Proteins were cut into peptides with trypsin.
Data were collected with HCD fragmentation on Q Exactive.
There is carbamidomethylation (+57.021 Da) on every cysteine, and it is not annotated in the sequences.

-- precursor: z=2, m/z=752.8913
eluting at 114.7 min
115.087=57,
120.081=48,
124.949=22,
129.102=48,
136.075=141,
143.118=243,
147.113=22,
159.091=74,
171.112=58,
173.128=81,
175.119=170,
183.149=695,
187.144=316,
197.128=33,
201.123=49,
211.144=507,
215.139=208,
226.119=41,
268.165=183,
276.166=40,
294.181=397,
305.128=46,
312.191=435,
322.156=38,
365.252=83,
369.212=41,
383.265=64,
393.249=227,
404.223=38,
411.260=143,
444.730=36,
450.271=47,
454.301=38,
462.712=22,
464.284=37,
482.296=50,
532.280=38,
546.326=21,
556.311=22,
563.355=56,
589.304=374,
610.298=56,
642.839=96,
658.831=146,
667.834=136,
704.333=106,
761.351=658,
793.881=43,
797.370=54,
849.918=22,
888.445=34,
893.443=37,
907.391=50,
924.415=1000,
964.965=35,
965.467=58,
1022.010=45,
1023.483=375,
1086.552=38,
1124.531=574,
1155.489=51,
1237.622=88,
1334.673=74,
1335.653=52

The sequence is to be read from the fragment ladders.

In neutral form, the 2+ precursor at m/z 752.8913 has a mass of 1503.768 Da.

Stepping through the y ions from the C-terminus, beginning from water plus a proton (19.018):
y1 175.119: +156.101 = R
y2 276.166: +101.047 = T
y3 404.223: +128.057 = Q
y4 532.280: +128.057 = Q
y5 589.304: +57.024 = G
y6 704.333: +115.029 = D
y7 761.351: +57.018 = G
y8 924.415: +163.064 = Y
y9 1023.483: +99.068 = V
y10 1124.531: +101.048 = T
y11 1237.622: +113.091 = L/I
y12 1334.673: +97.051 = P
Beyond the last y ion, up to the whole peptide (MH+): 170.10 = a gap consistent with A + V, or G + L/I

Stepping through the b ions from the N-terminus, beginning from a proton (1.007):
b2 171.112: +170.105 = a gap consistent with A + V, or G + L/I
b3 268.165: +97.053 = P
b5 482.296: +214.131 = a gap consistent with L/I + T

The steps fix {170.105}PLTVYGDGQQTR, where a mass stands for residues that they leave open. Mass does not tell L from I, so L stands for either.

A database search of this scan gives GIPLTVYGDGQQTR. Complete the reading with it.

GI accounts for the 170.105 gap (calc. 170.106).
Whole peptide: calculated 1503.768 Da, measured 1503.768.

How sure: 99%
What each peak is:
| m/z | ion |
|---|---|
| 175.119 | y1 |
| 276.166 | y2 |
| 404.223 | y3 |
| 532.280 | y4 |
| 589.304 | y5 |
| 704.333 | y6 |
| 761.351 | y7 |
| 924.415 | y8 |
| 462.712 | y8^2+ |
| 1023.483 | y9 |
| 1124.531 | y10 |
| 1237.622 | y11 |
| 1334.673 | y12 |
| 667.834 | y12^2+ |
| 171.112 | b2 |
| 268.165 | b3 |
| 482.296 | b5 |
| 907.391 | y8-NH3 |
| 658.831 | y12-H2O^2+ |
| 464.284 | b5-H2O |
| 563.355 | b6-H2O |
| 143.118 | a2 |
| 454.301 | a5 |
| 173.128 | int. TV-CO |
| 183.149 | int. IP-CO |
| 187.144 | int. LT-CO |
| 197.128 | int. LT-H2O |
| 201.123 | int. TV |
| 211.144 | int. IP |
| 215.139 | int. LT |
| 294.181 | int. PLT-H2O |
| 312.191 | int. PLT |
| 411.260 | int. PLTV |
| 136.075 | immonium Y |